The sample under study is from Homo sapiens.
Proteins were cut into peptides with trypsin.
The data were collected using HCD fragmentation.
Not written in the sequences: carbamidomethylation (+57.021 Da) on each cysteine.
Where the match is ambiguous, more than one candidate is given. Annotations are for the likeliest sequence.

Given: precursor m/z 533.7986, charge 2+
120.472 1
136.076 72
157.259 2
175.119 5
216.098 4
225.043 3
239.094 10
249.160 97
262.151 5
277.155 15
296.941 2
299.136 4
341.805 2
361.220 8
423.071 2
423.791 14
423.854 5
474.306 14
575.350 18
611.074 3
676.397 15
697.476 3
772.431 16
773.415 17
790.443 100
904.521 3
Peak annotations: 175.119 is y1 | 262.151 is y2 | 361.220 is y3 | 474.306 is y4 | 575.350 is y5 | 676.397 is y6 | 790.443 is y7 | 277.155 is b2 | 772.431 is y7-H2O | 773.415 is y7-NH3 | 249.160 is a2 | 216.098 is internal NT | 136.076 is Imm-Y
Leading candidate: YINTTLVSR, high, 99%
Mods: none; Chemical formula: C47H79N13O15; Monoisotopic mass: 1065.5819 Da; Error: +0.7 ppm; Share of listed intensity explained: 88%; Residues whose order the peaks leave open: Y1-I2